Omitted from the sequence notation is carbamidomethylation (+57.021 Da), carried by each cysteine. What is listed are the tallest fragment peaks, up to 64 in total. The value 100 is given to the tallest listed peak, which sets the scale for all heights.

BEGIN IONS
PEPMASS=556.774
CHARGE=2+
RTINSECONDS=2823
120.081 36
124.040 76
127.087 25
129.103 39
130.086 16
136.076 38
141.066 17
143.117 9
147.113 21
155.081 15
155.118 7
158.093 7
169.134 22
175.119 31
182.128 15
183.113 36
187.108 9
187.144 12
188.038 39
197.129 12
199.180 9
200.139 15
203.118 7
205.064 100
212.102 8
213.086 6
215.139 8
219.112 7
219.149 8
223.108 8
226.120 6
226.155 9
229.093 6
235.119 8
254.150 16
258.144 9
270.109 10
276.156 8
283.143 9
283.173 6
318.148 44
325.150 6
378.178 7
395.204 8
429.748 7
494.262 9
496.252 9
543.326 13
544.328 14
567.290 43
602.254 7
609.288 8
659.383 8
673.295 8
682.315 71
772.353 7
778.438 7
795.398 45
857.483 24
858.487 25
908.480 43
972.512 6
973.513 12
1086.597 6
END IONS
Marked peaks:
175.12,y1
395.20,y3
496.25,y4
567.29,y5
682.32,y6
795.40,y7
908.48,y8
205.06,b2
318.15,b3
158.09,y1-17
378.18,y3-17
141.07,b2-64
254.15,b3-64
136.08,Imm-Y
Match: GM[+15.9949]LIDATYGR
Confidence: 99%
Modified residues: oxidation on M2
Elemental formula: C47H77N13O16S
Calculated monoisotopic mass: 1111.5332 Da
Bonds covered: 7 of 9
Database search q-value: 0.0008
Neutral mass: 1111.533 Da

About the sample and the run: Conditions of this sample: organism: Clostridium kluyveri-dominated enrichment culture; material: cell pellet; medium: mineral medium. Digestion was done with trypsin. Instrument: Q Exactive (fragmentation by HCD).